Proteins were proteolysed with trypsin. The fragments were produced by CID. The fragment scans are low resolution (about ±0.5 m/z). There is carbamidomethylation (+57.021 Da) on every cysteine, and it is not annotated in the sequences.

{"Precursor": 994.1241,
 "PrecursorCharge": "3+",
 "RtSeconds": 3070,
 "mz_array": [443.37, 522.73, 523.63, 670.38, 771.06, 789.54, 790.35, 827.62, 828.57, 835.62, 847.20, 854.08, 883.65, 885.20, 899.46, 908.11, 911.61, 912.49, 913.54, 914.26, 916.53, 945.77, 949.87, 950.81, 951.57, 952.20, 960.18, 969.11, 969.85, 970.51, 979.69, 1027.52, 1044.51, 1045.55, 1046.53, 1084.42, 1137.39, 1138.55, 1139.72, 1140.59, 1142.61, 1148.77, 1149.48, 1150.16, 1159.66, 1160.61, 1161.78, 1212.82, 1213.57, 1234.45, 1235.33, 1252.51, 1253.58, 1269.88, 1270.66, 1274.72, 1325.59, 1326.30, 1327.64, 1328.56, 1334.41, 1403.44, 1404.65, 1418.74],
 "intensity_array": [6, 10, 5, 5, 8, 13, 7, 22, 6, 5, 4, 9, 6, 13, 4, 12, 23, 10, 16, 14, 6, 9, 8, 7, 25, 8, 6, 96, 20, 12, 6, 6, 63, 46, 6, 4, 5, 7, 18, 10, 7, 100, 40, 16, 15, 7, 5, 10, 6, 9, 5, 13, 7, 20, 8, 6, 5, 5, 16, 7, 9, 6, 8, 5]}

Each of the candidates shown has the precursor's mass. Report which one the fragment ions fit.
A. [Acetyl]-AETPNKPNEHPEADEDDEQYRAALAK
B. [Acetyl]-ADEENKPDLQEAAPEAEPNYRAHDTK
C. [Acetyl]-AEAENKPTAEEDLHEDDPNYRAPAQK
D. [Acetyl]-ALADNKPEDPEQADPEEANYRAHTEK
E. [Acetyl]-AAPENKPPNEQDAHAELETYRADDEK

Choose C, [Acetyl]-AEAENKPTAEEDLHEDDPNYRAPAQK. Match counts for b and y ions: 6 for A, 3 for B, 22 for C, 1 for D and 4 for E.

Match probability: 99%
Marked peaks: 670.38 is y(6), 789.54 is b(14)^2, 827.62 is y(14)^2, 854.08 is b(15)^2, 883.65 is b(8), 885.20 is y(15)^2, 911.61 is b(16)^2, 913.54 is y(24)^3, 945.77 is b(25)^3, 969.11 is b(17)^2, 1027.52 is y(9)-17, 1044.51 is y(9), 1045.55 is y(9) isotope, 1139.72 is y(20)-18^2, 1142.61 is y(10)-17, 1148.77 is y(20)^2, 1159.66 is y(10), 1160.61 is y(10) isotope, 1212.82 is y(21)^2, 1234.45 is b(21)^2, 1269.88 is y(22)^2 or b(22)^2, 1274.72 is y(11), 1327.64 is b(12), 1328.56 is b(12) isotope, 1334.41 is y(23)^2